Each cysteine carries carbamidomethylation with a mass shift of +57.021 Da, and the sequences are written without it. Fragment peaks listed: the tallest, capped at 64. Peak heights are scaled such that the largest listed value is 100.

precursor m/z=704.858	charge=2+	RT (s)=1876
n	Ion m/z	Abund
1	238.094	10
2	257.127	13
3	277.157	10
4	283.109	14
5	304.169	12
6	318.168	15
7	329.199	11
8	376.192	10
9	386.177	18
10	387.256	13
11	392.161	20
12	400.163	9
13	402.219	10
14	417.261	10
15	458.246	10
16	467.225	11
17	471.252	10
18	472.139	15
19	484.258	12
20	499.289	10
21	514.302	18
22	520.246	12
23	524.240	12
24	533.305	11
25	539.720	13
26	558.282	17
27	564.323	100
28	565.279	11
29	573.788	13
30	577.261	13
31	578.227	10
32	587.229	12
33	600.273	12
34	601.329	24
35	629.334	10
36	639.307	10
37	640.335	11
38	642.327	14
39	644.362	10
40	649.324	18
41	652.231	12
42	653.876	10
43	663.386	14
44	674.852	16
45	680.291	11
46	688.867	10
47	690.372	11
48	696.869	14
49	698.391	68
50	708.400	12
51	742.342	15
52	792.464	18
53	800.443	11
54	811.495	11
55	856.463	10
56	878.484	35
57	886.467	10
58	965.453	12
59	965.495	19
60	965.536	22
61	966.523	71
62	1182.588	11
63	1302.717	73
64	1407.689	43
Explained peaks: y4 564.323; y5 +V 663.386; y7 +SQ 878.484; y8 +S 965.495; y11-H2O 2+ 639.307; b6-H2O 600.273
Interpretation: INSESSQVFLER (fairly confident, 90%)
Molecular formula: C60H97N17O22 | Share of listed intensity explained: 17% | Cleavages seen: 4 of 11 | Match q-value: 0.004 | Order not fixed by the main ion series: I1-E4, S6-Q7, F9-R12

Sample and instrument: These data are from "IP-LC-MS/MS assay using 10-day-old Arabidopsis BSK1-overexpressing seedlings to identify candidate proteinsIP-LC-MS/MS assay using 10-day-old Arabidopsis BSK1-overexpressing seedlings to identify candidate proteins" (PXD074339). The sample comes from Arabidopsis thaliana. The digesting enzyme was trypsin. Spectra were recorded on timsTOF Pro using CID fragmentation.